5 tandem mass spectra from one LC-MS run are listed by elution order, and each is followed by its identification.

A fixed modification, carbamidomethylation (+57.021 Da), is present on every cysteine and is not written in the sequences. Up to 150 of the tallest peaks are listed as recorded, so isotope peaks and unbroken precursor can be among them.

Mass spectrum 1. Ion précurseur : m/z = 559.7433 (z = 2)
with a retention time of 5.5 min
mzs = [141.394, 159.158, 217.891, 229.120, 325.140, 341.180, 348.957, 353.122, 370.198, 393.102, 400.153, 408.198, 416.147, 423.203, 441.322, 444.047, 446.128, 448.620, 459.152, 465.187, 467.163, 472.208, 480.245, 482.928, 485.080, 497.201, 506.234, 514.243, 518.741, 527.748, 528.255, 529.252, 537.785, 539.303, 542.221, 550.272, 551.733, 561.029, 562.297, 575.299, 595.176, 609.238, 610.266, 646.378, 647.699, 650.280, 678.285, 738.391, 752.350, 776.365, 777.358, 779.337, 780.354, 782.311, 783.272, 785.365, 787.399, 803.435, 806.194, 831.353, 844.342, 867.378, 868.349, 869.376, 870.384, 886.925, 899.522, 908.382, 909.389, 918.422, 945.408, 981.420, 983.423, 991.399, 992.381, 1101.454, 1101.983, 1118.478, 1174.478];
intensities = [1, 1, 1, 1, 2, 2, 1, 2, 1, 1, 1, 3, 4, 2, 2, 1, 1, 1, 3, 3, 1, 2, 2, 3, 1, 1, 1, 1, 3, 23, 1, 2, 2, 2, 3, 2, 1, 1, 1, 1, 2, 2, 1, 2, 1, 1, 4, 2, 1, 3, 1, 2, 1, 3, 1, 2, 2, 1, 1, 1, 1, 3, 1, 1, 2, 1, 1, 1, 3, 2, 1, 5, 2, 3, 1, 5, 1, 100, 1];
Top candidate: HNDLESM(+15.99)EK - fairly high
Calculated mass: 1117.4710 Da; Bonds covered: 3 of 8; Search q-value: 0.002; Residues the ladder does not order: L4-K9
Peaks accounted for:
678.29 → b6-H2O
752.35 → y6
779.34 → b7-CH4SO
867.38 → y7
981.42 → y8
1118.48 → precursor

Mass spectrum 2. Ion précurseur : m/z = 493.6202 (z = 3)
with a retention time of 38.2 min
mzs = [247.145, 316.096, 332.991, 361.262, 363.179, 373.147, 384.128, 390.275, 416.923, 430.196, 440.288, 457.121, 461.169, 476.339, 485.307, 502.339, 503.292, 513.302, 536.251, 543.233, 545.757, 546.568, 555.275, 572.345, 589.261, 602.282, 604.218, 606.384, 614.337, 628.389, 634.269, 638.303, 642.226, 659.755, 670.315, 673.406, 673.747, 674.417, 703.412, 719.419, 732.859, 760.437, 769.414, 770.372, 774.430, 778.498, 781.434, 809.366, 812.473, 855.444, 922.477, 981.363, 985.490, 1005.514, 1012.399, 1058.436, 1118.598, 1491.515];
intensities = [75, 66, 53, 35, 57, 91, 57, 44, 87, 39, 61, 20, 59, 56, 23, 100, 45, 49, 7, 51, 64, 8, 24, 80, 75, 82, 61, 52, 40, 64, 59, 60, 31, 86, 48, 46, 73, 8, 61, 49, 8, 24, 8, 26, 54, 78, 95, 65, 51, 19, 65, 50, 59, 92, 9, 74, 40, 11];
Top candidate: KFILGGGSNMLLTK - fairly high
Calculated mass: 1477.8327 Da; Bonds covered: 5 of 13; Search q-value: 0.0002; Protein: UDP-N-acetylenolpyruvoylglucosamine reductase (murB, A5FNG4); Residues the ladder does not order: K1-L4, N9-M10, L12-K14
Peaks accounted for:
361.26 → a3
485.31 → b4-NH3
502.34 → b4
673.41 → b7
719.42 → y6
760.44 → b8
1005.51 → b10
1118.60 → b11

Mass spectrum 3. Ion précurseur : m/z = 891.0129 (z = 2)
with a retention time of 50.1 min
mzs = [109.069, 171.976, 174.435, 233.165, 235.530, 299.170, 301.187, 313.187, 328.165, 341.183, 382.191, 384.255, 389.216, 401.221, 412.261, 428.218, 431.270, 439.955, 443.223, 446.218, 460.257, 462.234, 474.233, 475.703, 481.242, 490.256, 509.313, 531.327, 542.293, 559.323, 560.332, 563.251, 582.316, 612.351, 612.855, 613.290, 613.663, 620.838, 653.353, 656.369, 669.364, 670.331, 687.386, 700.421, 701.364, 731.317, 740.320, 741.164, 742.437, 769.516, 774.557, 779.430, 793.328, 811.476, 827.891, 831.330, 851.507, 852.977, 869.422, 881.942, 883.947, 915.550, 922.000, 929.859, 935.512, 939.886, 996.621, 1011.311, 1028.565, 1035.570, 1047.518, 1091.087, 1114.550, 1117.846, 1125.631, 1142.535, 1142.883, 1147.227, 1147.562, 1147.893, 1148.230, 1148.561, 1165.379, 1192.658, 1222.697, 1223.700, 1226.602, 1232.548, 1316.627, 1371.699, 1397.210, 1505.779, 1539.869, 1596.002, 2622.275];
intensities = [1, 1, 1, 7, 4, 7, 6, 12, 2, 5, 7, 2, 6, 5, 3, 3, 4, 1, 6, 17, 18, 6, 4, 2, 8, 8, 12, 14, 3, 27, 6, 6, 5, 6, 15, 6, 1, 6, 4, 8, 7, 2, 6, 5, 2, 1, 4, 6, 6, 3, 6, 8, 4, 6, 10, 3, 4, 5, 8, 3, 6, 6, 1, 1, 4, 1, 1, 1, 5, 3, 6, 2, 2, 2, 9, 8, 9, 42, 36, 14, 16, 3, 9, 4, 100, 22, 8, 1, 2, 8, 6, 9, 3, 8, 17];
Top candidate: IQAVFPPGTQPPFIIR - fairly high
Calculated mass: 1780.0036 Da; Bonds covered: 5 of 15; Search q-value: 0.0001; Protein: Acriflavin resistance protein (BKM63_20960, A0A1J7BMF3); Residues the ladder does not order: I1-Q2, P7-R16
Peaks accounted for:
299.17 → int. QAV
313.19 → b3
384.26 → y3-NH3
412.26 → b4
481.24 → int. PPGTQ
531.33 → y4-NH3
542.29 → b5-NH3
559.32 → b5
656.37 → b6
1125.63 → y10
1222.70 → y11
1223.70 → y11 isotope
1539.87 → y14

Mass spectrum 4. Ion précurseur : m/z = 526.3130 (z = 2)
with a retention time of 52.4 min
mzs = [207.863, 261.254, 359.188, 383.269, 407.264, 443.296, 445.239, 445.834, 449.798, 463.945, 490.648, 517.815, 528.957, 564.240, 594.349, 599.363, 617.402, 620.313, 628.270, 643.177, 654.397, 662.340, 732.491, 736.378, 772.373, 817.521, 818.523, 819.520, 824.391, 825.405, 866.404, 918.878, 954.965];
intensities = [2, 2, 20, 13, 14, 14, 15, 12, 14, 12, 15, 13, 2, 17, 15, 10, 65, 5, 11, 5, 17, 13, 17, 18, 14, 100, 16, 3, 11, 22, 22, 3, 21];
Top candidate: SFSIPLFIK - fairly high
Calculated mass: 1050.6114 Da; Bonds covered: 3 of 8; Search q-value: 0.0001; Protein: Candidate alpha-glycosyltransferase Glycosyltransferase family 4 (Fjoh_2243, A5FHQ0); Residues the ladder does not order: S1-F2, S3-I4, P5-L6, F7-K9
Peaks accounted for:
407.26 → y3
617.40 → y5
817.52 → y7
818.52 → y7 isotope
819.52 → y7 2nd isotope

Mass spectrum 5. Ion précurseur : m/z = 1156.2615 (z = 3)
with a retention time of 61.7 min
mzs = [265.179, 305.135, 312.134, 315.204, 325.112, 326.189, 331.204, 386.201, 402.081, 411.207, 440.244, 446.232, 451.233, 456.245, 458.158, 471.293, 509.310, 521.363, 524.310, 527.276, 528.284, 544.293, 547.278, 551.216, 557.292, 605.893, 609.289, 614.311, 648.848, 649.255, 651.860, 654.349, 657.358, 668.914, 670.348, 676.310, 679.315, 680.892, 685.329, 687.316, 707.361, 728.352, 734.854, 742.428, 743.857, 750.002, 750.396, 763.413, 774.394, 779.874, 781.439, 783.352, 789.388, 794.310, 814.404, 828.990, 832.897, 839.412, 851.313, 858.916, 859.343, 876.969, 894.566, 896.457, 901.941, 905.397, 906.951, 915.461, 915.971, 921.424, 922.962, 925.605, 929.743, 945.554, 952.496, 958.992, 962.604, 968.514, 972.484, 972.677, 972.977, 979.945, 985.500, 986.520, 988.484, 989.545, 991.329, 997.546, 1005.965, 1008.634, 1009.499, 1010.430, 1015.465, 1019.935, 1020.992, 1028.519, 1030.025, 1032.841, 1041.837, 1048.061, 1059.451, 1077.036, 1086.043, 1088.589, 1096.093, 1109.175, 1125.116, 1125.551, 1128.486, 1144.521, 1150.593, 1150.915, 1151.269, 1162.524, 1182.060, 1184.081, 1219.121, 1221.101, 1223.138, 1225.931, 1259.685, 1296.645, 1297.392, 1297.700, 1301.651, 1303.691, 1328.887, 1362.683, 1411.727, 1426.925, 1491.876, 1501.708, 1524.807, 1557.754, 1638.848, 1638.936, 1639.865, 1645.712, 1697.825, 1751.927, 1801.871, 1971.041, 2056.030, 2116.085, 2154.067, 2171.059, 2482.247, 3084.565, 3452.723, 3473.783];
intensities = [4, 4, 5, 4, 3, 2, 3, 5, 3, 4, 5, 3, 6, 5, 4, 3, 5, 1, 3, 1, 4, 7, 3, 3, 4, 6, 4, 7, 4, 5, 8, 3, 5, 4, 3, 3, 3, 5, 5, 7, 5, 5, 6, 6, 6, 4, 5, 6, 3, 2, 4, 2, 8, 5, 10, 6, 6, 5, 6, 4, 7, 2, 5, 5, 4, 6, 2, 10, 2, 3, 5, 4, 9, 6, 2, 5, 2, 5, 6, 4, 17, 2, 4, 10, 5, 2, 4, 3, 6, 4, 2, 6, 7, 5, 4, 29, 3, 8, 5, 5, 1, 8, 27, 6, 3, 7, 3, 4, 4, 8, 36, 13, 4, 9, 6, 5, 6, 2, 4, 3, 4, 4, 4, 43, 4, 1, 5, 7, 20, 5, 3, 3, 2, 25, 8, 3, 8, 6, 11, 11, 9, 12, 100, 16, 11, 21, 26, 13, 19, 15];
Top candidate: TIGIGNTNDEFGGPLASAINLDPLTPVIETDPSK - fairly high
Calculated mass: 3465.7515 Da; Bonds covered: 14 of 33; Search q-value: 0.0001; Protein: TonB-linked outer membrane protein, SusC/RagA family (SAMN05444388_101374, A0A1M5GE35); Residues the ladder does not order: T1-T7, N8-E10, P14-A16, S17-A18, P23-T25, P26-V27, T30-K34
Peaks accounted for:
386.20 → y7-H2O(2+)
456.25 → int. INLD
547.28 → y5
648.85 → y12(2+)
657.36 → b7
676.31 → y6
789.39 → y7
985.50 → y9
1015.47 → b10
1096.09 → y21(2+)
1144.52 → b11-H2O
1150.59 → precursor-NH3(3+)
1162.52 → b11
1411.73 → y13
1524.81 → y14
1557.75 → b16
1638.85 → y15
1639.87 → y15 isotope
1697.83 → b18-H2O
1751.93 → y16
2056.03 → b21
2154.07 → b22-NH3
2171.06 → b22
2482.25 → b25

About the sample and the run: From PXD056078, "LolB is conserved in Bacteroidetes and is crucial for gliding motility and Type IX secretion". Taxonomy: Flavobacterium johnsoniae. Protease for the digest: trypsin. Measured on timsTOF Pro.